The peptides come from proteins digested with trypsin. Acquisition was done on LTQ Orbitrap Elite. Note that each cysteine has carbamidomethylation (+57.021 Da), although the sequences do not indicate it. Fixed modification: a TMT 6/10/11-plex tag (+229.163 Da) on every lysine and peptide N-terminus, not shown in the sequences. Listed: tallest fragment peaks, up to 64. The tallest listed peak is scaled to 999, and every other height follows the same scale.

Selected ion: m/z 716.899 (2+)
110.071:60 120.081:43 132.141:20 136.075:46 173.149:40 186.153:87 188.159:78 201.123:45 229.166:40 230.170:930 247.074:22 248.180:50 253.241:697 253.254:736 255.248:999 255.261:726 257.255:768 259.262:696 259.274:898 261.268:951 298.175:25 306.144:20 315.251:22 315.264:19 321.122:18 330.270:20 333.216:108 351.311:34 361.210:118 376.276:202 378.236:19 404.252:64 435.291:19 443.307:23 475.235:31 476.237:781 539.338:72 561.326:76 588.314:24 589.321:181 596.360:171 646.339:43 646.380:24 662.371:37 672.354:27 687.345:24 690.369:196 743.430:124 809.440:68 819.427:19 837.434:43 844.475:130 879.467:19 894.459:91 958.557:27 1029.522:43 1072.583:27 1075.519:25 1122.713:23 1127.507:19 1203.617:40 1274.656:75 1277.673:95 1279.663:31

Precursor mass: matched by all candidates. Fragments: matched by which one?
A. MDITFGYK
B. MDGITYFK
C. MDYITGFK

Candidate A: MDITFGYK. The matched b and y ions number 12 for A, 5 for B and 4 for C.

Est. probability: 99%
Identified fragments: 376.276 is y1 | 539.338 is y2 | 596.360 is y3 | 743.430 is y4 | 844.475 is y5 | 1072.583 is y7 | 361.210 is b1 | 476.237 is b2 | 589.321 is b3 | 690.369 is b4 | 837.434 is b5 | 894.459 is b6 | 672.354 is b4-H2O | 819.427 is b5-H2O | 333.216 is a1 | 561.326 is a3 | 662.371 is a4 | 809.440 is a5 | 306.144 is internal-TFG | 120.081 is Imm-F | 136.075 is Imm-Y | 230.170 is intact tag